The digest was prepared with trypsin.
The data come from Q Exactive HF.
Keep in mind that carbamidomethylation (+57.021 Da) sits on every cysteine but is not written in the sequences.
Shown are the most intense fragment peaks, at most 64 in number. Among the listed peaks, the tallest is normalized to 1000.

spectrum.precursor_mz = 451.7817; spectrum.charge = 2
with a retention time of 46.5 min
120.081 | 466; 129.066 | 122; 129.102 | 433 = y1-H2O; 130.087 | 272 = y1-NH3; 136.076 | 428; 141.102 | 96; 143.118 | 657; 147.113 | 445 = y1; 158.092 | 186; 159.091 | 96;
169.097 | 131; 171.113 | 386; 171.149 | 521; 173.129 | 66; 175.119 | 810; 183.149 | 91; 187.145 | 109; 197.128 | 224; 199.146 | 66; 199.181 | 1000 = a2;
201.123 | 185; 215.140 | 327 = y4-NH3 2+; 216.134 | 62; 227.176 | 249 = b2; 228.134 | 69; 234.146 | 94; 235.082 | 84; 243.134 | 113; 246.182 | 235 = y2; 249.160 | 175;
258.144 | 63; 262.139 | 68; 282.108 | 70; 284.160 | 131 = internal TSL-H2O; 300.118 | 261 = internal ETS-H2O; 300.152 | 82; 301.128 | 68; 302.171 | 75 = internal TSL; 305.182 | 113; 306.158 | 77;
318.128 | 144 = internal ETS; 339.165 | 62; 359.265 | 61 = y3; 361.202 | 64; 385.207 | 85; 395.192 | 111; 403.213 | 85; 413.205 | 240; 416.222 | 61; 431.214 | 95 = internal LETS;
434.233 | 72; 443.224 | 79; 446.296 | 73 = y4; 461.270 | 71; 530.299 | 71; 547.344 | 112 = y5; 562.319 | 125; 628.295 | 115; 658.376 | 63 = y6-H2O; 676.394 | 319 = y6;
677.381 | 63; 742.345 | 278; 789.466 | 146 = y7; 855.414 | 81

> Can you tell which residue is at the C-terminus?
K (lysine).

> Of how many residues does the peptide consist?
A total of 8 residues.

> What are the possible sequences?
1. LLETSLVK (confident)

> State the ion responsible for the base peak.
Ion: a2. m/z: 199.181. Corresponds to the first 2 residues (LL), charge 1+, minus CO.